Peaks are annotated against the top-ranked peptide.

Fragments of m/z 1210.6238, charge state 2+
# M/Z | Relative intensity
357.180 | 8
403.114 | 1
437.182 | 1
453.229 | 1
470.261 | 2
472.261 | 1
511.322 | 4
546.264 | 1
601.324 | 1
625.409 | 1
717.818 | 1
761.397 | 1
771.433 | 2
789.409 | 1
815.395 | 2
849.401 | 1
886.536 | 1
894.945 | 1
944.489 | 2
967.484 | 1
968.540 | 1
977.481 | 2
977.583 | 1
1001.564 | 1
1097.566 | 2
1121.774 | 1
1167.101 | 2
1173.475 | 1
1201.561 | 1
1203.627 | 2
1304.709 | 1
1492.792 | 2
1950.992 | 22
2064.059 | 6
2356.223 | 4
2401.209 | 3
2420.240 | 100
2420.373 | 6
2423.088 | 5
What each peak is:
- y(5), 511.322
- y(7) +M[Oxidation]L, 771.433
- y(11), 1203.627
- y(12) +T, 1304.709
- y(14) +ST, 1492.792
- y(18), 1950.992
- y(19) +I, 2064.059
- b(3) +NLE, 357.180
- b(4) +I, 470.261
- b(7) +PTM[Oxidation], 815.395
- y(18)-17^2, 967.484
- b(4)-17, 453.229
- prec, 2420.240
Putative peptide: NLEIPTM[Oxidation]ISTTGFDIM[Oxidation]LPGLPK
Confidence: 90%
Modified residues: oxidation on M7 and oxidation on M16
Elemental formula: C108H178N24O34S2
Precursor mass error: -2.0 ppm
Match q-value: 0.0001
Neutral mass: 2419.233 Da
Order not shown by the fragments: N1-E3, P5-M7, S9-T10, G12-I15, M16-L17, P18-K22

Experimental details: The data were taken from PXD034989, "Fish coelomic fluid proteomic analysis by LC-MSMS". Digestion of the proteins employed trypsin. These spectra were measured on timsTOF Pro.